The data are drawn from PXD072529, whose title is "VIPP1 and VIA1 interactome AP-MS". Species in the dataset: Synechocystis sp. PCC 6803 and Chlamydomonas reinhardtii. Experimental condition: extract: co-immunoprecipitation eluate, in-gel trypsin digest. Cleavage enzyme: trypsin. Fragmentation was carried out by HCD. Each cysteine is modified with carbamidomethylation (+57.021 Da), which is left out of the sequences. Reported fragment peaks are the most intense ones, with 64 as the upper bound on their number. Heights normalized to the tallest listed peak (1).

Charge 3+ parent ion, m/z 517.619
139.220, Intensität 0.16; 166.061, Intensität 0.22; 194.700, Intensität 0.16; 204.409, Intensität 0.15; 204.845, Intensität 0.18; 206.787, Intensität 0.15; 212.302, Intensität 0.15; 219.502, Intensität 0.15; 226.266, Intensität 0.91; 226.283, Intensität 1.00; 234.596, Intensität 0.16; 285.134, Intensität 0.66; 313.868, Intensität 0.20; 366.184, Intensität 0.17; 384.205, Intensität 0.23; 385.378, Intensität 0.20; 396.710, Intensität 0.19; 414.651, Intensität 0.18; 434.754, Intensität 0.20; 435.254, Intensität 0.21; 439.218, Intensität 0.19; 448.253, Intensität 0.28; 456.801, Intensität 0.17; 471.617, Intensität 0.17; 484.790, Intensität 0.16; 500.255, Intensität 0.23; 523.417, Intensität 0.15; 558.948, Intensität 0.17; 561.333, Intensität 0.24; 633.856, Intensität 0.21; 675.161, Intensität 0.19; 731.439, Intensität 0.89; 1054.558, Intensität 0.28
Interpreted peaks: [(285.134, "b2"), (384.205, "b3"), (434.754, "y8++"), (435.254, "y8++ isotope"), (439.218, "b8++"), (448.253, "y4"), (561.333, "y5"), (633.856, "y12++"), (731.439, "y7"), (1054.558, "y10")]
Best candidate: FHVIDAHGLITTAR
Reliability: confident
Matched intensity: 38%; Bond coverage: 8 of 13; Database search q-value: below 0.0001; Residues whose order the peaks leave open: F1-H2, D5-A6, T11-R14